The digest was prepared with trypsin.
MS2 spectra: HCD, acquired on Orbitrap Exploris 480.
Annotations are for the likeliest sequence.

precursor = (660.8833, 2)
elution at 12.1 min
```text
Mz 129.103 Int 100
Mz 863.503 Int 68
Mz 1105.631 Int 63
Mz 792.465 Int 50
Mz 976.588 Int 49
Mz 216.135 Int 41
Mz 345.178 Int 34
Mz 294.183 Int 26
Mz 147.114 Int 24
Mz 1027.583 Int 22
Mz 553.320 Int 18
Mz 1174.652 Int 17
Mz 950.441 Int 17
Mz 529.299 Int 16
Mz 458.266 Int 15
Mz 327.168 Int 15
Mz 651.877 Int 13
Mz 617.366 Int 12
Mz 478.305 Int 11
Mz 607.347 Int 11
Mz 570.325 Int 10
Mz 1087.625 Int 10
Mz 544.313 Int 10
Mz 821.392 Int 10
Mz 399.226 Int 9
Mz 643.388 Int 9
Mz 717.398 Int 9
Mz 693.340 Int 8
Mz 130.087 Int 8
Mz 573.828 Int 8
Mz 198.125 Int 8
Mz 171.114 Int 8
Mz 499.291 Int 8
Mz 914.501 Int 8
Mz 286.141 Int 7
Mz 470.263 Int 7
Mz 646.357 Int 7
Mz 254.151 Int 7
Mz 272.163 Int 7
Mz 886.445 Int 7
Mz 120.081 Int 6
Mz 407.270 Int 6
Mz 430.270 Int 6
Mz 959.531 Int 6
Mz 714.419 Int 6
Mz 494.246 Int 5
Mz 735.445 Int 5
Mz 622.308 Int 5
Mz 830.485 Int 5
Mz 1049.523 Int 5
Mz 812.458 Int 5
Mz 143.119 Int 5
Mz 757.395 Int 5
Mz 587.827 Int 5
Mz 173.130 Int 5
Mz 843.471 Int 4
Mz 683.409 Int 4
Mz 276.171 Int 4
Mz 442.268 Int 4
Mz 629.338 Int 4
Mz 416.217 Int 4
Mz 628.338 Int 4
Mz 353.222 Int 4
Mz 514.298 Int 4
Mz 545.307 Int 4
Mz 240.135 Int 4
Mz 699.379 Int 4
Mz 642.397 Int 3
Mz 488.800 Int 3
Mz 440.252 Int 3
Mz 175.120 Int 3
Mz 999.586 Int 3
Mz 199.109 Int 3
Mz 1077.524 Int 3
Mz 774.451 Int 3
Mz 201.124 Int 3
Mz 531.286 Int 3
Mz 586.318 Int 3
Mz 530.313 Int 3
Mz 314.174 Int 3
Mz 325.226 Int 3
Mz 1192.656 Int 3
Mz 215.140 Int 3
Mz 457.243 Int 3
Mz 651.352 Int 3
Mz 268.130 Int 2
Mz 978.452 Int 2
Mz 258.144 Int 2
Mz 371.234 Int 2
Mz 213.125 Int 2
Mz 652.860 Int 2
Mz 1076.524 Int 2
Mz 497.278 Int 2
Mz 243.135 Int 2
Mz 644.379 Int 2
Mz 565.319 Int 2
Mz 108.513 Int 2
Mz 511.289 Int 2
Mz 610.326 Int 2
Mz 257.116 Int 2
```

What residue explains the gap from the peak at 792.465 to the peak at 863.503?
Peak-to-peak difference 71.038; matches alanine (A), residue mass 71.037.

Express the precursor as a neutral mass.
1319.752 Da, the result of (m/z minus 1.00728) times 2.

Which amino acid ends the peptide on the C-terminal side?
Lysine, K.

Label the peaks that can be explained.
147.11 y1 | 294.18 y2 | 407.27 y3 | 478.31 y4 | 607.35 y5 | 735.45 y6 | 792.47 y7 | 863.50 y8 | 976.59 y9 | 488.80 y9(2+) | 1105.63 y10 | 553.32 y10(2+) | 617.37 y11(2+) | 216.14 b2 | 345.18 b3 | 458.27 b4 | 529.30 b5 | 586.32 b6 | 714.42 b7 | 914.50 b9 | 1027.58 b10 | 514.30 b10(2+) | 1174.65 b11 | 587.83 b11(2+) | 129.10 y1-H2O | 130.09 y1-NH3 | 276.17 y2-H2O | 774.45 y7-H2O | 1087.63 y10-H2O | 544.31 y10-H2O(2+) | 198.13 b2-H2O | 199.11 b2-NH3 | 327.17 b3-H2O | 440.25 b4-H2O | 511.29 b5-H2O | 430.27 a4 | 999.59 a10 | 651.88 precursor-H2O(2+) | 215.14 int(EL-CO) | 240.14 int(KE-H2O) | 243.14 int(EL) | 258.14 int(KE) | 314.17 int(ELA) | 353.22 int(KEL-H2O) | 371.23 int(KEL) | 442.27 int(KELA) | 120.08 immonium F

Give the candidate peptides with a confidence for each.
SKELAGKEALFK
Posterior probability: 0.99